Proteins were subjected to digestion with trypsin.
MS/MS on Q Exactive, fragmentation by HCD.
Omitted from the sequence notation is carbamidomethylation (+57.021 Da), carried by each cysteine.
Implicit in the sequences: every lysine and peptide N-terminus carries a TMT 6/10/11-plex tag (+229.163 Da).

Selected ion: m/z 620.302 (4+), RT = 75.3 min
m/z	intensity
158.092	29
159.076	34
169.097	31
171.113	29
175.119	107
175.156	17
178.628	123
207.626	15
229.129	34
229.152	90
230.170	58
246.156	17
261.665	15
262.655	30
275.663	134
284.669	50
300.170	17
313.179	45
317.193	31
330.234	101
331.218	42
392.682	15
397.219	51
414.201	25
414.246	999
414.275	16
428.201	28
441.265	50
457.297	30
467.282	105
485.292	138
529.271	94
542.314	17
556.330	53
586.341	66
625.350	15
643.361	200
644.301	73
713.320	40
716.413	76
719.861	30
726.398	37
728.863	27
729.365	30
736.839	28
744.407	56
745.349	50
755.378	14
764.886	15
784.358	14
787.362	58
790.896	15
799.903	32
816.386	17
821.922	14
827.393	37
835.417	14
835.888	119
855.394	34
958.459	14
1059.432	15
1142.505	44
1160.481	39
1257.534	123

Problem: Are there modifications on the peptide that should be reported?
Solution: Yes. Modification list: oxidation on M1.

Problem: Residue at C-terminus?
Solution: It is arginine (R).

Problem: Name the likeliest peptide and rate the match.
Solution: M[+15.9949]ATTGTPTADRGDAAATDDPAAR, probability 0.90

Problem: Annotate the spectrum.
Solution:
175.12	y1 +R
246.16	y2 +A
317.19	y3 +A
414.25	y4 +P
207.63	y4^2
529.27	y5 +D
644.30	y6 +D
745.35	y7 +T
816.39	y8 +A
958.46	y10 +AA
736.84	y15^2
787.36	y16^2 +T
835.89	y17^2 +P
158.09	y1-NH3
229.13	y2-NH3
300.17	y3-NH3
397.22	y4-NH3
485.29	b3-CH4SO
586.34	b4-CH4SO
643.36	b5-CH4SO
744.41	b6-CH4SO
159.08	internal TG
169.10	internal PA
230.17	cleaved tag

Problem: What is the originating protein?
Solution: Dipeptidyl peptidase 9 (DPP9, Q86TI2), residues 1 to 23.

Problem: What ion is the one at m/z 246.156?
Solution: The ion y2 accounts for m/z 246.156: the last 2 residues (AR), charge 1+.